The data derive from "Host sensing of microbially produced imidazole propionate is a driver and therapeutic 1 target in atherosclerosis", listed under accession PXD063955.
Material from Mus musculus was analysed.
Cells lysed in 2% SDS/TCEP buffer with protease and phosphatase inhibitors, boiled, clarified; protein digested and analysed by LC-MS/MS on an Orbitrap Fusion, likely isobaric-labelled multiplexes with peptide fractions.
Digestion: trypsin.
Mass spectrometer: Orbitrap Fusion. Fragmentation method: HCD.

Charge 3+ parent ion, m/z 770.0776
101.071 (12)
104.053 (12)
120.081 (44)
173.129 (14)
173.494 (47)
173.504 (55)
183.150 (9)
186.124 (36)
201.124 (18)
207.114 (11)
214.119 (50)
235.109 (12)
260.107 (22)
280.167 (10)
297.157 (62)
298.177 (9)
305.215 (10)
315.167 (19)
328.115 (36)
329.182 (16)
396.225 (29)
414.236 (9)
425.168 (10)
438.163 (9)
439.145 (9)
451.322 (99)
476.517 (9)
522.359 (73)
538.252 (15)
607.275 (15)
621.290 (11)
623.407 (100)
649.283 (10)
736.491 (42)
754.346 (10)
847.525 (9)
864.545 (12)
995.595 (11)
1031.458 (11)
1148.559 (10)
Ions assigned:
y1	451.322
y2	522.359
y3	623.407
y4	736.491
y5	864.545
y6	995.595
b2	214.119
b3	315.167
b4	414.236
y5-NH3	847.525
b3-H2O	297.157
b4-H2O	396.225
b11-H2O	1148.559
a2	186.124
int. VT-CO	173.129
int. VT	201.124
int. SF-CO	207.114
int. SF	235.109
int. MQ	260.107
int. PIS-H2O	280.167
int. PIS	298.177
int. PDD	328.115
int. TVQ	329.182
int. PDDP	425.168
int. PDDPI	538.252
immonium Q	101.071
immonium M	104.053
immonium F	120.081
cleaved tag	305.215
Peptide call: NVTVQPDDPISFMQLTAK(tmtpro), probability 0.99
Modifications: a TMTpro tag on K18
Molecular formula: C96[13C]7H167N23[15N]2O32S
Error: +0.2 ppm
Intensity explained: 81%
Bonds covered: 9 of 17
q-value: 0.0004
Protein's organism: Mus musculus
Observed mass: 2307.211 Da
Order taken from the database: N1-V2, Q5-F12